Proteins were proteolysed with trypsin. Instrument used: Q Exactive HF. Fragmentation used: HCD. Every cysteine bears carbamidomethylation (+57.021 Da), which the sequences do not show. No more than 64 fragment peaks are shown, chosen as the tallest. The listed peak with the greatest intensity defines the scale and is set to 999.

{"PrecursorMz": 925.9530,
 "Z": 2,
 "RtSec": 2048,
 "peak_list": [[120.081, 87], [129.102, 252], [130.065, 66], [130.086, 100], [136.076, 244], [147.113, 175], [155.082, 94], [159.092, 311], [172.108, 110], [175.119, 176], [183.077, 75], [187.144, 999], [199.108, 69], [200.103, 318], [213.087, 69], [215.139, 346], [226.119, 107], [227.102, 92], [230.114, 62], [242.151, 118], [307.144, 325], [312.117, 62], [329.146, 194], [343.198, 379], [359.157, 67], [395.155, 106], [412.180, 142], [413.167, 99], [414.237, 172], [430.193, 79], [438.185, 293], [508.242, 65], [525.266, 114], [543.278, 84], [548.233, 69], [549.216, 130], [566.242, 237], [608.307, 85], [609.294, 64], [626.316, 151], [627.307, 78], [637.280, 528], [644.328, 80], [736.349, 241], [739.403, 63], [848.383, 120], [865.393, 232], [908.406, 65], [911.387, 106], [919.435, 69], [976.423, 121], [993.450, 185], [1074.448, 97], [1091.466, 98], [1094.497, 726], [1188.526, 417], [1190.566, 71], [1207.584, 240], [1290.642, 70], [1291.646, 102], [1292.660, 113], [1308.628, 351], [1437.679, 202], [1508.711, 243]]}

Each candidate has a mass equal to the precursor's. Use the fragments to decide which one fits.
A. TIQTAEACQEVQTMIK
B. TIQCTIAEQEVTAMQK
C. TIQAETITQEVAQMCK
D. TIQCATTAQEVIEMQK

TIQAETITQEVAQMCK, labeled C.

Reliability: 99%
Fragment assignments:
ion	m/z
a2	187.14
y9	1094.50
y5	637.28
b3	343.20
y11	1308.63
b2	215.14
y2	307.14
int. QA	200.10
y3	438.19
y1-H2O	129.10
y13	1508.71
y6	736.35
y10	1207.58
y4	566.24
y7	865.39
y12	1437.68
int. QAE	329.15
y8	993.45
y1	147.11
b4	414.24
b6-H2O	626.32
y4-NH3	549.22
y8-NH3	976.42
int. IQ	242.15
b5-H2O	525.27
int. QA-CO	172.11
y1-NH3	130.09
b5	543.28
b6	644.33
int. QAET	430.19
y10-NH3	1190.57
y4-H2O	548.23
int. TQE	359.16
b7-H2O	739.40
int. TQ	230.11